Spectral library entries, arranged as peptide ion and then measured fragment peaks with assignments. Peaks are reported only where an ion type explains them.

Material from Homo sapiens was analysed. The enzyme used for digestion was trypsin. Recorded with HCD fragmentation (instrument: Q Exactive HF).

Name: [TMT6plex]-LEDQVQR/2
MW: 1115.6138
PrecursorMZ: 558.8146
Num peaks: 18
112.087 16 Imm-R-17
158.092 29 y1-17
175.119 100 y1
230.170 58 tag ion
286.150 11 y2-17
315.259 7 a1
343.254 12 b1
472.296 11 b2
512.294 4 y4-18
513.277 5 y4-17
530.304 32 y4
587.322 38 b3
645.330 7 y5
687.387 6 a4
715.382 36 b4
774.374 7 y6
786.453 6 a5
814.451 7 b5
Confidence: 99%

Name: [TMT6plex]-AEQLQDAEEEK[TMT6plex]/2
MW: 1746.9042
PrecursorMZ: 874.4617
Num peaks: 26
230.170 100 tag ion
242.150 5 QL internal
273.212 16 a1
301.207 24 b1
376.275 30 y1
402.255 18 a2
430.250 39 b2
505.318 17 y2
530.314 14 a3
558.309 45 b3
634.363 13 y3
643.397 11 a4
671.393 20 b4
763.404 8 y4
799.451 10 b5
834.440 28 y5
865.948 5 parent-17(2+)
914.478 39 b6
949.468 13 y6
985.514 9 b7
1077.528 7 y7
1114.559 10 b8
1190.607 7 y8
1243.600 6 b9
1301.642 5 y9-17
1372.642 5 b10
Confidence: 99%

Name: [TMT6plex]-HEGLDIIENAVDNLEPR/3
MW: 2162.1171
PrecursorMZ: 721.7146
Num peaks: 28
110.072 12 Imm-H
112.087 5 Imm-R-17
158.092 10 y1-17
175.119 33 y1
186.087 7 NA internal
187.071 5 EG internal
201.123 6 LD-28 internal
229.118 6 LD internal
230.170 38 tag ion
244.093 8 EN internal
255.145 19 y2-17
272.171 57 y2
277.150 14 b3(2+)
339.233 5 a1
367.229 14 b1
391.206 87 b5(2+)
447.747 9 b6(2+)
496.272 10 b2
553.292 14 b3
628.341 32 y5
666.377 12 b4
743.367 18 y6
781.404 100 b5
842.436 9 y7
894.488 23 b6
913.474 5 y8
1007.571 6 b7
1027.516 11 y9
Confidence: 99%

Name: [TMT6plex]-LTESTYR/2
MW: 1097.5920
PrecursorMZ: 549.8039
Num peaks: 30
112.087 14 Imm-R-17
136.076 100 Imm-Y
157.108 5 y1-18
158.092 35 y1-17
175.119 91 y1
203.103 4 TE-28 internal
230.170 92 tag ion
231.098 13 TE internal
237.123 14 TY-28 internal
265.118 5 TY internal
315.259 21 a1
321.156 24 y2-17
338.182 13 y2
343.254 29 b1
422.204 6 y3-17
439.230 6 y3
444.302 22 b2
509.235 5 y4-17
526.262 32 y4
540.798 6 parent-18(2+)
545.350 11 a3
573.344 43 b3
632.382 11 a4
642.366 20 b4-18
655.304 6 y5
660.376 43 b4
733.429 22 a5
743.413 20 b5-18
756.352 23 y6
761.424 24 b5
Confidence: 99%

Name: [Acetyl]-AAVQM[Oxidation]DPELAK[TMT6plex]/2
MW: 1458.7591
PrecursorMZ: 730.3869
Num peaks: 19
167.082 6 b2-18
185.092 28 b2
230.170 100 tag ion
256.165 12 a3
284.160 15 b3
299.172 4 AVQ internal
314.169 4 ELA internal
340.186 5 PEL internal
342.129 3 DPE internal
376.275 38 y1
391.128 7 QM[Oxidation]D internal
447.313 35 y2
560.397 25 y3
671.428 5 y4-18
689.439 9 y4
768.480 3 y5-18
786.492 62 y5
901.518 7 y6
984.557 6 y7-64
Confidence: 99%

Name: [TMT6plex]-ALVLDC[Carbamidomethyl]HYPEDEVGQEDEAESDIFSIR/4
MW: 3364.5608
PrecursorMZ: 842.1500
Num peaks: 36
110.072 100 Imm-H
120.081 46 Imm-F
136.076 35 Imm-Y
175.119 98 y1
186.087 33 GQ internal
201.087 22 EA internal
201.123 21 SI internal
217.082 22 ES internal
227.066 18 ED-18 internal
227.102 32 PE internal
230.170 51 tag ion
245.077 39 ED internal
288.203 24 y2
342.129 29 PED internal
375.234 22 y3
414.291 26 b2
471.172 41 PEDE internal
513.359 38 b3
519.784 38 b7(2+)
522.302 39 y4
601.316 30 b8(2+)
635.387 52 y5
741.470 82 b5
750.412 17 y6
771.877 25 b11(2+)
836.398 43 b12(2+)
837.445 52 y7
873.505 18 a6
901.501 63 b6
948.477 23 y8-18
966.488 48 y8
1010.565 19 a7
1019.514 21 y9-18
1037.525 44 y9
1038.559 32 b7
1201.623 39 b8
Confidence: 99%